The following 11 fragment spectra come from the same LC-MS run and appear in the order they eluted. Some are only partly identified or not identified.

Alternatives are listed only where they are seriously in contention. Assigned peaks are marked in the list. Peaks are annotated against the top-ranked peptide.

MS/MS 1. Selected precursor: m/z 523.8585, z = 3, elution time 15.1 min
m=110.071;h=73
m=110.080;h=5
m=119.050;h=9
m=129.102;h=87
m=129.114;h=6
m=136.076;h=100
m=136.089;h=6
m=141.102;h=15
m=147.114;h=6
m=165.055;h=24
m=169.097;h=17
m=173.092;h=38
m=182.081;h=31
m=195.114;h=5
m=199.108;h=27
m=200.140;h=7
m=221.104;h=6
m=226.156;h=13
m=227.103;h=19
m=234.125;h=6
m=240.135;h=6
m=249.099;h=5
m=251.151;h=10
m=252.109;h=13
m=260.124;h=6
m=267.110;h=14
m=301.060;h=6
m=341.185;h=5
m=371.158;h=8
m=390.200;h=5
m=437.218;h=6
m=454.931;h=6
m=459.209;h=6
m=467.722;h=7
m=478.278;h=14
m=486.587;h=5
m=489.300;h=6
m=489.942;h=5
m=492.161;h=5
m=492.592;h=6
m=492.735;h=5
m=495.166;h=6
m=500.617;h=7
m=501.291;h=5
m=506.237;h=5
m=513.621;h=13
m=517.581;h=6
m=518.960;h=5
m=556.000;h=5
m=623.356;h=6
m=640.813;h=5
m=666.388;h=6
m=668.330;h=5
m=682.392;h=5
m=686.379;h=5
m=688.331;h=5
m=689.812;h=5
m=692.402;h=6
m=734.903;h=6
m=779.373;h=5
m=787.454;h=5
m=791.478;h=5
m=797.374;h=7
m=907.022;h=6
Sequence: no reliable match

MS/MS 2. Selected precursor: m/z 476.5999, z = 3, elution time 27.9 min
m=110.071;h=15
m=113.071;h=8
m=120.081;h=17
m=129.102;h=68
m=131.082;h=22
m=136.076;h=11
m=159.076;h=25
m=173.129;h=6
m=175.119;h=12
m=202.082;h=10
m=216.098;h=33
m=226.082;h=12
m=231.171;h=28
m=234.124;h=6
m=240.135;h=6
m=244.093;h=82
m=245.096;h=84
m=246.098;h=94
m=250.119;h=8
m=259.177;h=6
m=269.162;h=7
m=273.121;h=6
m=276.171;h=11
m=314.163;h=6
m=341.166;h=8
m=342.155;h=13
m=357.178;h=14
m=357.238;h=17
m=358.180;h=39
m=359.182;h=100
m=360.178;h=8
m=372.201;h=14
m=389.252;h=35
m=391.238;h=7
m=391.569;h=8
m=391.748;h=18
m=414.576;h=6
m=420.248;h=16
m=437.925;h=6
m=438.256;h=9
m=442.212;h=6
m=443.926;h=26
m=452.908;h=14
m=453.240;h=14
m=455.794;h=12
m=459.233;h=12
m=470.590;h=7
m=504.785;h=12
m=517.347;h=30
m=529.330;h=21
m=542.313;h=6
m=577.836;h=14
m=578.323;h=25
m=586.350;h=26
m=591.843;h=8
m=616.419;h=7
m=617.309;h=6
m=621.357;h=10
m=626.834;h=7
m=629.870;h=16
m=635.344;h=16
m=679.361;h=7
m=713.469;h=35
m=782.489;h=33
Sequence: not identified

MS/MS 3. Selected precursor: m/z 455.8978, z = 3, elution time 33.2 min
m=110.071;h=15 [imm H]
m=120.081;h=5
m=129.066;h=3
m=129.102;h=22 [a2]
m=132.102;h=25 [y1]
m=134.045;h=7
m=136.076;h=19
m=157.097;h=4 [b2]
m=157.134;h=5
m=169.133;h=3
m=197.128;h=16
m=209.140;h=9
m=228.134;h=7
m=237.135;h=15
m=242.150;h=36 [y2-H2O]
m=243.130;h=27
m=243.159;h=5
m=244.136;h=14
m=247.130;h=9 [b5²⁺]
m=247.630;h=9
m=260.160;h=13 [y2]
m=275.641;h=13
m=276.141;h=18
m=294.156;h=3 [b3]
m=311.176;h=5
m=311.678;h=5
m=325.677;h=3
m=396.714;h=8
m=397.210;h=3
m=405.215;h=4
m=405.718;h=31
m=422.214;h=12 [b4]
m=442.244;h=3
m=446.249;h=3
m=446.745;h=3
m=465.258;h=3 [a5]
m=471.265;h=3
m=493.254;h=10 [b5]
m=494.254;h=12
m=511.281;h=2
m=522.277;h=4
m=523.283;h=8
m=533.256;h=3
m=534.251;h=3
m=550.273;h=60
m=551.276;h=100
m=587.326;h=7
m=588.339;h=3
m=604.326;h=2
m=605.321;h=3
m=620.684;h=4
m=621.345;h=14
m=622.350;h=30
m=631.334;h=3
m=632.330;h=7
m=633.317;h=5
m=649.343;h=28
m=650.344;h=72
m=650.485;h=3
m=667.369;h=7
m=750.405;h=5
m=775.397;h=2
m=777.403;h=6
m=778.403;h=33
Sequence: GVHQAWQGLEQL, moderate, 75%

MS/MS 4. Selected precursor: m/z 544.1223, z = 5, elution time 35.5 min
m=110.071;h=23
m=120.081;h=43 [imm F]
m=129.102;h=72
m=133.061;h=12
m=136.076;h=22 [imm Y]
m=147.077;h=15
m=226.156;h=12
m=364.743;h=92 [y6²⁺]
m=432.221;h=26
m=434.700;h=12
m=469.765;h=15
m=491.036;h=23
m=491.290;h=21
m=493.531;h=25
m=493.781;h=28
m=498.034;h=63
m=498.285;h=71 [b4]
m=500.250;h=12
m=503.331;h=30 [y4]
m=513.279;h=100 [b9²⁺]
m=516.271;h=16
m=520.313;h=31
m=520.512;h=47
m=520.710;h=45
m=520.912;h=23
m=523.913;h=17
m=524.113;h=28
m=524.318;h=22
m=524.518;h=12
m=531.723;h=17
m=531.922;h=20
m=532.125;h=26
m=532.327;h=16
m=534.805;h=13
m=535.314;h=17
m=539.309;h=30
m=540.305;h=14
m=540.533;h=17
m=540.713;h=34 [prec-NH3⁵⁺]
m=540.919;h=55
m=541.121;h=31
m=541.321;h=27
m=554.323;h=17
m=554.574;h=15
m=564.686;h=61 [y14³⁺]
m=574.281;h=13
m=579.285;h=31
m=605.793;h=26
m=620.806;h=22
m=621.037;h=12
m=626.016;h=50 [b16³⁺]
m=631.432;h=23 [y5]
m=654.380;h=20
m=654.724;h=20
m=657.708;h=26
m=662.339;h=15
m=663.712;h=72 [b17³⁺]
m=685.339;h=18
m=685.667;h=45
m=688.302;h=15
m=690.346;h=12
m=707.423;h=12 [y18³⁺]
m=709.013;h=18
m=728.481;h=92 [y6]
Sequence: RRNAVLEADFAKRGYKLPKVRKT, strong, 90%

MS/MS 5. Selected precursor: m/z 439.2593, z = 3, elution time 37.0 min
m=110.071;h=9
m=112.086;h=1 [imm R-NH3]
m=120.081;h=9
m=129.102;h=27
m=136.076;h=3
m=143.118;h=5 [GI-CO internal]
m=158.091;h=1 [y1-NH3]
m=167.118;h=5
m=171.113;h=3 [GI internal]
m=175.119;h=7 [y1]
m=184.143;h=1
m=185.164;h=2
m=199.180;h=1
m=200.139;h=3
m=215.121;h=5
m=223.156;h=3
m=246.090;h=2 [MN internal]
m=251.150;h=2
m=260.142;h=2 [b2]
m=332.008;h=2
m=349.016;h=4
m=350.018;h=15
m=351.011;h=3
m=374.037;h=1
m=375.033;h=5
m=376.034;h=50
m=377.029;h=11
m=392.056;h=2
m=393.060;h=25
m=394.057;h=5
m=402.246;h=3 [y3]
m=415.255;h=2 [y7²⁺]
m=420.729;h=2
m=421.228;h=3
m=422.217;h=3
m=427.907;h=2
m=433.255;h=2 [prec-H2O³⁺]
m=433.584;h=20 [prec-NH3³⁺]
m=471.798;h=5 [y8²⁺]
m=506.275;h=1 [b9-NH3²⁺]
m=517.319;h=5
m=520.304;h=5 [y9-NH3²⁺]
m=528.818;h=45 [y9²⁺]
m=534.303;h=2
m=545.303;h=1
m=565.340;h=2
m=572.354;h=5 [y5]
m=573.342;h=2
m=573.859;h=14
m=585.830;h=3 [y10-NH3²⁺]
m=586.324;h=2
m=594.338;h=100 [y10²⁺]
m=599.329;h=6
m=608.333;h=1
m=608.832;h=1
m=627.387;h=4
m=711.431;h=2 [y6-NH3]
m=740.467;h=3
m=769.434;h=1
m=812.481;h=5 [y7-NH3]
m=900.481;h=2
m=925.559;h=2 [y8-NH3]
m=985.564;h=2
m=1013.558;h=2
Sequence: KMNLTRGINLR, very strong, 99%

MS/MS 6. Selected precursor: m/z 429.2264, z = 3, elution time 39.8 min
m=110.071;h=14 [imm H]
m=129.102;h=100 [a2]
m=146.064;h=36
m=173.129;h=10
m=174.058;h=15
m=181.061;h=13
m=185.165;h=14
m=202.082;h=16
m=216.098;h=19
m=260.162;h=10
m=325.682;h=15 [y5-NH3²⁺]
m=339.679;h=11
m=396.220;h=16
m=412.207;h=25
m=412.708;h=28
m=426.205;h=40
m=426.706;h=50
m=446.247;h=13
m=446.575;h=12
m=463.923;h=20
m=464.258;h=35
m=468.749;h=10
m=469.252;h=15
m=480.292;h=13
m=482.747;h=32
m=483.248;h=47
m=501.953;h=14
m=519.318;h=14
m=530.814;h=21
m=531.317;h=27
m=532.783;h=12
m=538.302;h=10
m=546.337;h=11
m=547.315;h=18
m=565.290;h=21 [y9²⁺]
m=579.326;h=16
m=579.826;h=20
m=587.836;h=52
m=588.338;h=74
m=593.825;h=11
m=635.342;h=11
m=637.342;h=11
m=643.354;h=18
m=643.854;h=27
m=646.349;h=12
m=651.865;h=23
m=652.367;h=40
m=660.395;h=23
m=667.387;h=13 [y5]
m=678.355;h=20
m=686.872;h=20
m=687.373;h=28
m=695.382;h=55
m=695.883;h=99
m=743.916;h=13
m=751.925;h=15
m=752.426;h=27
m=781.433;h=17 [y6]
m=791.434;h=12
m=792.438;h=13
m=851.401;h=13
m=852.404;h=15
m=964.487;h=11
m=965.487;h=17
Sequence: GVSNFNHRLLE, weak, 55%

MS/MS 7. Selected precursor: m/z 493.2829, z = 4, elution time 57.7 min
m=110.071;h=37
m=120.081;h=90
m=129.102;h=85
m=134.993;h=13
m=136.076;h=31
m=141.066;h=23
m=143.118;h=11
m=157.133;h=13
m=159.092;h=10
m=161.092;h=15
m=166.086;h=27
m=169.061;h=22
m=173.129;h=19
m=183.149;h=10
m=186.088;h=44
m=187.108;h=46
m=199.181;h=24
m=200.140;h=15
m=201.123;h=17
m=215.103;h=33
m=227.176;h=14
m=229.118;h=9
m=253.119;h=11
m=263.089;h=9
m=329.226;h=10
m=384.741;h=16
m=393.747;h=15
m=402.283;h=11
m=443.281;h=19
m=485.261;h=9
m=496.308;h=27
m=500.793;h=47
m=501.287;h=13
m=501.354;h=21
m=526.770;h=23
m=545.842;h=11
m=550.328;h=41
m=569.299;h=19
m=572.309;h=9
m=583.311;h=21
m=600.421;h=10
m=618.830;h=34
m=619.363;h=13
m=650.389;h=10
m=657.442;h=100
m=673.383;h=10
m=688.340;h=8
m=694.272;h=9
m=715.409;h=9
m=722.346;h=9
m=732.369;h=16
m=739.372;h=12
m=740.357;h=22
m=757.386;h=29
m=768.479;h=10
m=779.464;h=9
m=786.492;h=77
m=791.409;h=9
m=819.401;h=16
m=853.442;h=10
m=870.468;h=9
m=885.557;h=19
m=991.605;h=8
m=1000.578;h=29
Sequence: no confident match

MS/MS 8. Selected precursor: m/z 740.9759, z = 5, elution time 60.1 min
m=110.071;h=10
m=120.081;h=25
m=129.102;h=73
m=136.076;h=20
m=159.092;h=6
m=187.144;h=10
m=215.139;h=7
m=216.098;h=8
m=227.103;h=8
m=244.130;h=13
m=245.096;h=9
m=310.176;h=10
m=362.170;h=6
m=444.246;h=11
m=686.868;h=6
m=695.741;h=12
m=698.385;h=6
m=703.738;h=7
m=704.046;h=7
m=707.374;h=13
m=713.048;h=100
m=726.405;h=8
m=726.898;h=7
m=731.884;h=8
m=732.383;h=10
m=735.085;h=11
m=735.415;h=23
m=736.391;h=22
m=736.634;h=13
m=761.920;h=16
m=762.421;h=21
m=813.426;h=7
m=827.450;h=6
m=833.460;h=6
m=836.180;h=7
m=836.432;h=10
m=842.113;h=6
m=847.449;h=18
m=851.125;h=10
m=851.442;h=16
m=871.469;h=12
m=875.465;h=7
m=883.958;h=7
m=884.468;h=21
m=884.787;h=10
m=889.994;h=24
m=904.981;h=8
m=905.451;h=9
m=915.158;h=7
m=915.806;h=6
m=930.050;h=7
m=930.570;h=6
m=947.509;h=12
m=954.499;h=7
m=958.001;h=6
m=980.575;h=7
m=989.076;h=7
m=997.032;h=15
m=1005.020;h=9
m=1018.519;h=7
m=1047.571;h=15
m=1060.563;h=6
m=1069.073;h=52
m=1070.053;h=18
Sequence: not identified

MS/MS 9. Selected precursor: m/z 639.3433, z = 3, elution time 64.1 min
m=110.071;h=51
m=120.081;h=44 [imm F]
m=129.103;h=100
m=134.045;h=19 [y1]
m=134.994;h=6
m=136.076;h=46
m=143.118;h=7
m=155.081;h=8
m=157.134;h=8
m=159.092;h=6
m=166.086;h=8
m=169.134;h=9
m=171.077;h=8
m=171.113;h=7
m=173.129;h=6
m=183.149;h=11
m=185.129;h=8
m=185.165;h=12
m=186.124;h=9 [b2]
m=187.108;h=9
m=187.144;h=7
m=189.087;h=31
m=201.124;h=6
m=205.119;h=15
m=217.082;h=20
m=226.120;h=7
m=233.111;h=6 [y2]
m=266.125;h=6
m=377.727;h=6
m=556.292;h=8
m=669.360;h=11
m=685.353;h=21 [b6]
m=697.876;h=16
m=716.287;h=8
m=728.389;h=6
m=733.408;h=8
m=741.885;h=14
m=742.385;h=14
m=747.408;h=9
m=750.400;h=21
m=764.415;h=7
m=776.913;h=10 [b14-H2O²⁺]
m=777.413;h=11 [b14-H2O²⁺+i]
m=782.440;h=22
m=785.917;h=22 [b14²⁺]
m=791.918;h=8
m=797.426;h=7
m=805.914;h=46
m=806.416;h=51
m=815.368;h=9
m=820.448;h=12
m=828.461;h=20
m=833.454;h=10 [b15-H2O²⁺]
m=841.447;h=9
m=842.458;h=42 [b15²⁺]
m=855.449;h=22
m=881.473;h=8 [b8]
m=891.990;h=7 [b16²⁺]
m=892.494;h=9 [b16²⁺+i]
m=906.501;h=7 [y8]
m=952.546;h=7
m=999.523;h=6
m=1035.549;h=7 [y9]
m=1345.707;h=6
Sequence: KGLQEEPVEGFRVTLVD, strong, 90%

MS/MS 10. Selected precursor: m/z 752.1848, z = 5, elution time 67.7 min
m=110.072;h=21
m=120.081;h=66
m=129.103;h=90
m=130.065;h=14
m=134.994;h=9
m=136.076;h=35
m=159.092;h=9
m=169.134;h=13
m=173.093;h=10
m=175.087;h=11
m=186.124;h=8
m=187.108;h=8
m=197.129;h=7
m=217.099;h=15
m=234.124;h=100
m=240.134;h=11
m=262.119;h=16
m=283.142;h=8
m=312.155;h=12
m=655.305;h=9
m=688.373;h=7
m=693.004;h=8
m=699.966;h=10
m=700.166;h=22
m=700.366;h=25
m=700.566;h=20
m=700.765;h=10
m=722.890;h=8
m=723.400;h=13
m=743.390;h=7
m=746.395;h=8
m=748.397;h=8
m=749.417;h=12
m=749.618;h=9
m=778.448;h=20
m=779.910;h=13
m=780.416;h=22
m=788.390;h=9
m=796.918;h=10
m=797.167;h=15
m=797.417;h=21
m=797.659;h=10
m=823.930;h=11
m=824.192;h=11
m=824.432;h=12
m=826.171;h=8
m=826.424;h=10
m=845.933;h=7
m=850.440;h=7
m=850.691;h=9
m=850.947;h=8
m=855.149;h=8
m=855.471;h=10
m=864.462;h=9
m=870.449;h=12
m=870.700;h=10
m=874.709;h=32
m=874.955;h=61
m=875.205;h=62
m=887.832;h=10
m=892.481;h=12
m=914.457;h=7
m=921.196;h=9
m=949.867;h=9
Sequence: none found

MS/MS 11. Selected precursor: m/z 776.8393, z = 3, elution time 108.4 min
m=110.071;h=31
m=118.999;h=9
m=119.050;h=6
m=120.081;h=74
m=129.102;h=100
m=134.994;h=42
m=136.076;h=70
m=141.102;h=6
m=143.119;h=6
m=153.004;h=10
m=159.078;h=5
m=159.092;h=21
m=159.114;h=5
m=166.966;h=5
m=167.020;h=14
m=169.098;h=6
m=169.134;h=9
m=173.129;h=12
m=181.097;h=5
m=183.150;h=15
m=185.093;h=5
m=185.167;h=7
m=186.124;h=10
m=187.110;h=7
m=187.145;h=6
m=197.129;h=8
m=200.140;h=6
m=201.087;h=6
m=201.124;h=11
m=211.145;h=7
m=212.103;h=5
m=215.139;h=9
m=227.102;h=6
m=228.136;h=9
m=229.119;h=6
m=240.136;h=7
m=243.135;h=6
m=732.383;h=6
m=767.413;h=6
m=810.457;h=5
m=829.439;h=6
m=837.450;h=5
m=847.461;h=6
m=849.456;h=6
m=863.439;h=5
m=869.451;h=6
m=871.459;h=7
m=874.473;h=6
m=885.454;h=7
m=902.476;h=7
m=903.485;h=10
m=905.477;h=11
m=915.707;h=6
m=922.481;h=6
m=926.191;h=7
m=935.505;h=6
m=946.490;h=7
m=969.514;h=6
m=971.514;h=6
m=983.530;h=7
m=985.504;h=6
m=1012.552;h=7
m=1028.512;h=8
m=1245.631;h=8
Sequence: unknown

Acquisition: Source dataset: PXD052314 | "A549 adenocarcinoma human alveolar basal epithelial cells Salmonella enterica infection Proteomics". Organisms in this study: Escherichia coli and Homo sapiens. The study asks whether proteasome-derived peptides act as antimicrobial defense peptides and how proteasome composition changes during bacterial infection. A549 lung epithelial cells were infected with Salmonella enterica for 1 or 4 hours in triplicate and analysed by whole-cell shotgun proteomics, peptidomics of proteasome-derived peptides (MAPP) and proteasome pull-down proteomics. Sample details: strain: A549; material: cells. The peptides went into the measurement without being digested by a protease. Acquisition: HCD on Orbitrap Exploris 480.